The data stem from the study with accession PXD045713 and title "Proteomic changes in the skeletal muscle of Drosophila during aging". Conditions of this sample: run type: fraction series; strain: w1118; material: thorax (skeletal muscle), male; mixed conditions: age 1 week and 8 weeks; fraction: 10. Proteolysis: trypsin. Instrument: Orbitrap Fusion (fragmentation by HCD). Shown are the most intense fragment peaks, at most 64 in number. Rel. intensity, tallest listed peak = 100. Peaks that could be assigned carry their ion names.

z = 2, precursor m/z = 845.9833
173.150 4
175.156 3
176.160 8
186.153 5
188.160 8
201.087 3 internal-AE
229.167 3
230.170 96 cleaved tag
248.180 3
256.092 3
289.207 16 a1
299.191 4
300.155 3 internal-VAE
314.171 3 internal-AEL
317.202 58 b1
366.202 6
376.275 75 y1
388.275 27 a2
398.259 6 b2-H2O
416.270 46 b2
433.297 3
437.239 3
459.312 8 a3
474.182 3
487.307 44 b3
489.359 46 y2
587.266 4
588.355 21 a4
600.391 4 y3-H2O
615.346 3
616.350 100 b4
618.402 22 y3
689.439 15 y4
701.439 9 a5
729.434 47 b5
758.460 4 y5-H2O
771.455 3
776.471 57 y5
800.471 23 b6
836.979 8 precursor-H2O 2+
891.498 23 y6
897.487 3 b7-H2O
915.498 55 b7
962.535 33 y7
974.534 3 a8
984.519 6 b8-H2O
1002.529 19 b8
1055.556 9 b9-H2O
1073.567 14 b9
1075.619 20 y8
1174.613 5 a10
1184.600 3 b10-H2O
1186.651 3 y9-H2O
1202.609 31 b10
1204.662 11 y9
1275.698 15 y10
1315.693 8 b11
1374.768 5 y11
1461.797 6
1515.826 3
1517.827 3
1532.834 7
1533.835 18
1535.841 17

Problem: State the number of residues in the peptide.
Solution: The peptide has 12 residues.

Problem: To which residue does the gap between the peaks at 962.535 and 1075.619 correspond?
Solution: A gap of 113.084 fits leucine or isoleucine (L/I), residue mass 113.084.

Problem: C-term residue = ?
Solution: K, lysine.

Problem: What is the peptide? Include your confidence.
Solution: (+229.16)-SVAELADSAEIK(+229.16)
Conf.: secure